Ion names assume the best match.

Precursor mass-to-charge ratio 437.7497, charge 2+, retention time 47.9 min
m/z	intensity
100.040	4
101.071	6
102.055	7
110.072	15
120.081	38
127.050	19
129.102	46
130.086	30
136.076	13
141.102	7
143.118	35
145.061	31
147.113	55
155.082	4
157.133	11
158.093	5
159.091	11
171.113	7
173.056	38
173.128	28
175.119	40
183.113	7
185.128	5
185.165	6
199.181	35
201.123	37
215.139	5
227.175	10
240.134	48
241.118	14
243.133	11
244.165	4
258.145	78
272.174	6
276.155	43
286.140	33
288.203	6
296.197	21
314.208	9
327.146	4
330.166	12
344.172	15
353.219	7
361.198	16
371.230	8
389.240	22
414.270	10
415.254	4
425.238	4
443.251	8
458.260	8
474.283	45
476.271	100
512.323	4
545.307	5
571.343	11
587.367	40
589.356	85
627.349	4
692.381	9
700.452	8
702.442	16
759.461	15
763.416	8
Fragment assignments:
E immonium	102.055
y1-H2O	129.102
y1-NH3	130.086
a2	145.061
y1	147.113
b2	173.056
a3	258.145
y2	276.155
b3	286.140
int. LSI-H2O	296.197
int. LSI	314.208
y3-H2O	371.230
y3	389.240
int. SIIE	443.251
y5-H2O	571.343
y5	589.356
y6	702.442
y7	759.461
Candidate peptides:
- DGLSIIEK 55%
- DLGSIIEK 15%
The peaks leave doubt about the order of one residue pair.
Observed mass: 873.485 Da

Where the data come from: Organism(s): Drosophila melanogaster. The study asks how piRNA precursors from dual-strand clusters in Drosophila ovaries are exported from the nucleus, and identifies Bootlegger and Nxf3 as required factors. Nxf3 was immunoprecipitated from wild-type ovaries and its co-purifying proteins were identified by mass spectrometry. Ovaries from about 100 w1118 flies lysed in RIPA buffer, Nxf3 immunoprecipitated with an antibody on protein A/G magnetic beads, trypsin-digested on beads, analysed on a Q Exactive HF and searched with SequestHT in Proteome Discoverer 2.2. Recorded for this sample: strain: w1118; material: ovary; genotype: wild type (control); time: 3-5 days old; treatment: Nxf3 immunoprecipitation; extract: anti-Nxf3 immunoprecipitate, on-bead trypsin digest. Proteins were cut into peptides with trypsin. Instrument used: Q Exactive HF. Fragmentation used: HCD.